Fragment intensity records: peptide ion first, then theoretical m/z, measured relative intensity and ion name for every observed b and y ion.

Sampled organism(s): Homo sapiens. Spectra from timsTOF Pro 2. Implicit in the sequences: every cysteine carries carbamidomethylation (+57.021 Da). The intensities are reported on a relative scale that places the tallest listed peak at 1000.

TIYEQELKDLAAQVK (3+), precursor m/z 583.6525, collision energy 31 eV
<378.20, 457> b3
<436.76, 577> y8++
<445.28, 509> y4
<516.31, 554> y5
<560.78, 332> b9++
<621.86, 469> y11++
<629.40, 286> y6
<635.30, 240> b5
<686.38, 440> y12++
<688.36, 383> b12++
<744.43, 326> y7
<767.91, 1000> y13++
<824.45, 560> y14++
<872.52, 263> y8
<985.60, 366> y9
<1114.65, 440> y10
<1375.71, 280> b12

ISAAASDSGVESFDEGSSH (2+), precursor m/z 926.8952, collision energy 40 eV
<616.29, 842> b7
<865.33, 416> y8
<988.46, 515> b11
<1093.44, 604> y10
<1150.46, 1000> y11
<1237.50, 544> y12
<1439.56, 416> y14

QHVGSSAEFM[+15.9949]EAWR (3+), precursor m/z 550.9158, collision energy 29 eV
<266.12, 370> b2
<361.20, 607> y2
<365.19, 139> b3
<432.24, 948> y3
<509.25, 416> b5
<561.28, 1000> y4
<596.28, 861> b6
<667.32, 445> b7
<708.31, 330> y5
<796.36, 774> b8
<855.38, 491> y6
<943.43, 168> b9
<1090.46, 295> b10

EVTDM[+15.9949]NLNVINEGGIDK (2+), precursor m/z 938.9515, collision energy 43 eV
<432.25, 979> y4
<489.27, 473> y5
<732.35, 1000> y7
<845.44, 774> y8
<933.40, 462> b8
<1058.55, 656> y10

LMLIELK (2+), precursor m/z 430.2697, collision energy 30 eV
<260.20, 592> y2
<358.22, 383> b3
<389.24, 333> y3
<502.32, 109> y4
<615.41, 1000> y5
<746.45, 199> y6

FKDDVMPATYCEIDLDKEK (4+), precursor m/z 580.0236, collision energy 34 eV
<391.20, 131> b3
<404.25, 431> y3
<495.26, 144> y8++
<506.22, 513> b4
<519.28, 919> y4
<575.28, 731> y9++
<605.29, 694> b5
<632.36, 56> y5
<656.81, 837> y10++
<707.33, 1000> y11++
<736.33, 200> b6
<742.85, 406> y12++
<747.39, 425> y6
<791.38, 506> y13++
<860.47, 413> y7
<989.51, 137> y8
<1149.55, 413> y9
<1168.53, 438> b10
<1312.61, 275> y10
<1413.66, 350> y11
<1484.69, 444> y12

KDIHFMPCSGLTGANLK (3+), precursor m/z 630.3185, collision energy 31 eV
<260.20, 328> y2
<321.17, 409> b5++
<357.21, 172> b3
<374.24, 127> y3
<386.69, 242> b6++
<445.28, 275> y4
<494.27, 464> b4
<502.30, 268> y5
<510.76, 330> y10++
<515.24, 538> b8++
<558.75, 199> b9++
<559.29, 1000> y11++
<587.26, 237> b10++
<603.35, 950> y6
<624.81, 227> y12++
<641.34, 593> b5
<643.80, 256> b11++
<694.33, 321> b12++
<716.43, 167> y7
<722.84, 244> b13++
<758.36, 194> b14++
<766.87, 208> y14++
<772.38, 684> b6
<773.45, 311> y8
<815.38, 328> b15++
<860.48, 536> y9
<869.43, 77> b7
<871.92, 280> b16++
<880.93, 213> y16++
<1020.51, 242> y10
<1029.46, 108> b8
<1116.50, 122> b9
<1117.57, 163> y11
<1173.52, 132> b10
<1248.61, 108> y12

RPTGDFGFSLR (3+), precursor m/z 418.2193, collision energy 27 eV
<375.24, 196> y3
<412.23, 294> b4
<500.25, 138> y9++
<522.30, 133> y4
<527.26, 1000> b5
<579.32, 170> y5
<674.33, 221> b6
<726.39, 189> y6
<731.35, 138> b7
<841.42, 21> y7

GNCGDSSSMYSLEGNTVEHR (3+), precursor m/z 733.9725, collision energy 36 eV
<312.18, 667> y2
<591.18, 258> b6
<641.34, 979> y5
<755.38, 376> y6
<805.37, 893> y14++
<812.40, 817> y7
<848.88, 1000> y15++
<934.91, 936> y17++
<941.44, 570> y8

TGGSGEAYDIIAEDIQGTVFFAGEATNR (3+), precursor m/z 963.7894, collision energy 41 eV
<718.35, 638> y7
<723.29, 936> b8
<838.32, 745> b9
<865.42, 798> y8
<1012.48, 1000> y9
<1064.49, 713> b11
<1379.60, 468> b14

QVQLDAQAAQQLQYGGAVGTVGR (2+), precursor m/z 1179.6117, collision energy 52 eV
<356.19, 910> b3
<432.26, 500> y4
<469.28, 365> b4
<489.28, 1000> y5
<584.30, 58> b5
<655.34, 461> b6
<659.38, 474> y7
<716.40, 295> y8
<773.43, 321> y9
<783.40, 545> b7
<854.44, 122> b8
<925.47, 487> b9
<936.49, 820> y10
<1053.53, 289> b10
<1064.55, 558> y11
<1177.63, 423> y12
<1181.59, 487> b11
<1294.68, 385> b12
<1305.69, 429> y13
<1433.75, 160> y14
<1585.80, 135> b14

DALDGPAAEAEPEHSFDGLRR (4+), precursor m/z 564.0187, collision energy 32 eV
<300.16, 229> b3
<331.22, 229> y2
<415.18, 217> b4
<472.20, 267> b5
<494.26, 304> y8++
<501.33, 191> y4
<558.78, 217> y9++
<569.26, 203> b6
<607.31, 548> y10++
<616.35, 217> y5
<640.29, 174> b7
<671.83, 272> y11++
<707.35, 510> y12++
<711.33, 162> b8
<763.42, 133> y6
<771.87, 186> y13++
<807.39, 1000> y14++
<840.37, 244> b9
<842.91, 287> y15++
<850.45, 186> y7
<891.43, 168> y16++
<919.94, 241> y17++
<977.46, 70> y18++
<987.51, 197> y8
<1116.55, 238> y9

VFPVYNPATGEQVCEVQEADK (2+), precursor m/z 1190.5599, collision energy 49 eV
<333.18, 496> y3
<443.27, 534> b4
<462.22, 654> y4
<590.28, 444> y5
<606.33, 699> b5
<720.37, 1000> b6
<888.46, 579> b8
<978.42, 165> y8
<989.51, 368> b9
<1077.49, 361> y9
<1205.55, 248> y10
<1391.61, 90> y12
<1492.66, 504> y13
<1660.75, 143> y15